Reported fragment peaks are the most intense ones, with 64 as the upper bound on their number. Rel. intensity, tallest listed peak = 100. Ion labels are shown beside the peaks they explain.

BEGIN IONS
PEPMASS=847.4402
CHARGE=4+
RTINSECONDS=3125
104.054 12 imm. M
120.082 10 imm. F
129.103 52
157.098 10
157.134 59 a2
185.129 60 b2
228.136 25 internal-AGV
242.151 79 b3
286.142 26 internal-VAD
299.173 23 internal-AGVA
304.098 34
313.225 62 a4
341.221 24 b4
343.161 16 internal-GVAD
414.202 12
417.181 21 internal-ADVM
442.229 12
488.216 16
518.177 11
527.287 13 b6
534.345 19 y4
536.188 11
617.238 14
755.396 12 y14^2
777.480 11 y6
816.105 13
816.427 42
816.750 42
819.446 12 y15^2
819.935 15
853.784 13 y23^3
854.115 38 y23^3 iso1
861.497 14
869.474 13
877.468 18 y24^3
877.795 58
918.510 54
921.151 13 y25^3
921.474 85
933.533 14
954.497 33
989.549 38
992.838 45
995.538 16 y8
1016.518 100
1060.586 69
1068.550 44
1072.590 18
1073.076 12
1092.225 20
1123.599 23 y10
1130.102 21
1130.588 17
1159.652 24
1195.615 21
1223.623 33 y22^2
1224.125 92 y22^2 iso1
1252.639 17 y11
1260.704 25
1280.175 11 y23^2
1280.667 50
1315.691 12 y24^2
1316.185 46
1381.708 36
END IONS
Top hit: IAGVADVMALGMDMFKVKSAVEGASMKDLVFR (fairly confident, 90%)
Monoisotopic mass: 3385.7270 Da
Precursor mass error: +1.4 ppm
Intensity explained: 40%
Bond coverage: 15 of 31
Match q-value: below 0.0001
Protein's organism: Nitratidesulfovibrio vulgaris
Order not shown by the fragments: I1-A2, A5-D6, G11-V17, S19-V21, G23-A24, S25-M26, K27-D28, L29-R32
Likely interfering peptide: DMGMTVAAGMAIQVTAK [z=2] - b3 304.098, b5 536.188, y8 861.497, y9 918.510, y10 989.549, y11 1060.586, y13 1260.704

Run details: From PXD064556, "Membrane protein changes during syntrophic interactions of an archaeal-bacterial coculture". The study's record names Nitratidesulfovibrio vulgaris str. Hildenborough and Methanococcus maripaludis S2. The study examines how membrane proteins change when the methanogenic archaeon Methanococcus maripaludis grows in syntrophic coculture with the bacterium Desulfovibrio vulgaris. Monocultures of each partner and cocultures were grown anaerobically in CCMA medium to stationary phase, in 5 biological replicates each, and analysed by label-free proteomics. The sample: material: whole cells; medium: CCMA medium, anaerobic, 37 °C; time: stationary phase. Cleavage enzyme: trypsin. Fragmentation was carried out by HCD, with Orbitrap Exploris 480 as the instrument.